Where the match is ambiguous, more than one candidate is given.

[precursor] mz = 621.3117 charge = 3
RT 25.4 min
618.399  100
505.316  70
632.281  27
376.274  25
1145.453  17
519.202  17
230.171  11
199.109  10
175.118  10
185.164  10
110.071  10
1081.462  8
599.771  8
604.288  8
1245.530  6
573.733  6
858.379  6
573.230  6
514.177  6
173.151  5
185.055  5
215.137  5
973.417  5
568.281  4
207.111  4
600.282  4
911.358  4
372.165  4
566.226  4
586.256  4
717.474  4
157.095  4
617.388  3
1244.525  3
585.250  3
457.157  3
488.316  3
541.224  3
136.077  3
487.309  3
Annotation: 376.274 [y1+] | 505.316 [y2+] | 618.399 [y3+] | 717.474 [y4+] | 372.165 [b3+] | 519.202 [b4+] | 632.281 [b5+] | 858.379 [b7+] | 973.417 [b8+] | 1145.453 [b10+] | 573.230 [b10++] | 1244.525 [b11+] | 487.309 [y2-H2O+] | 207.111 [a2+] | 604.288 [a5+] | 157.095 [internal GV] | 457.157 [internal PEDD] | 514.177 [internal PEDDG] | 110.071 [imm H] | 136.077 [imm Y] | 230.171 [cleaved tag] | 573.733 [b10++ M+1]
Matches:
* AYHM(ox)LPEDDGVLEK(tmt), 99%
Modifications: oxidation on M4 and a TMT 6/10/11-plex tag on K14; Elemental formula: C79[13C]4H129N18[15N]O27S; Calculated monoisotopic mass: 1860.9131 Da; Precursor mass error: +0.1 ppm; Bond coverage: 9 of 13; Residues the ladder does not order: A1-H3, P6-E7, D9-G10

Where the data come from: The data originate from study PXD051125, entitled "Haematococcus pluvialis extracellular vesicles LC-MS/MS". Enzyme used for proteolysis: trypsin.